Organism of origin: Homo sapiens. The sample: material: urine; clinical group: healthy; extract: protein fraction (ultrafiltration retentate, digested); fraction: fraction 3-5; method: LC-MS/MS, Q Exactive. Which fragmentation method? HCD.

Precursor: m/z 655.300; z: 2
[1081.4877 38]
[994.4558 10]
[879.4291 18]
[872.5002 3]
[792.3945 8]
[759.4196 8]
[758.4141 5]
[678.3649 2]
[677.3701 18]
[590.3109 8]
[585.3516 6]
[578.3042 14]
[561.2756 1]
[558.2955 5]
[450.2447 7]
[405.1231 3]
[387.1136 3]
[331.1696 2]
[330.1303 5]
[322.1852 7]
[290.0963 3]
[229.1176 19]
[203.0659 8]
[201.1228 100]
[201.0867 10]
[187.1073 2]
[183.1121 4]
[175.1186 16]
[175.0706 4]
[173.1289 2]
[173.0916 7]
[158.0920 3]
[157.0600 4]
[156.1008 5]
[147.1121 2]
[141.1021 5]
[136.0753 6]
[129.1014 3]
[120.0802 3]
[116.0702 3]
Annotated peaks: {"immonium F": 120.08, "y1-NH3": 158.09, "int. SD-CO": 175.07, "y1": 175.12, "a2": 201.12, "int. SD": 203.07, "b2": 229.12, "int. SDS": 290.10, "y2": 322.19, "int. SDSD": 405.12, "y3": 450.24, "y4-NH3": 561.28, "y4": 578.30, "y5": 677.37, "y6": 792.39, "y7": 879.43, "y8": 994.46, "y9": 1081.49}
Peptide call: DISDSDVQQFR
Posterior probability: 0.90
Modified residues: none
Chemical formula: C54H84N16O22
Calculated mass: 1308.5946 Da
Matched intensity: 74%
Bond coverage: 9 of 10
Source protein: Collagen alpha-1(XIV) chain (COL14A1, Q05707)
Precursor neutral mass: 1308.585 Da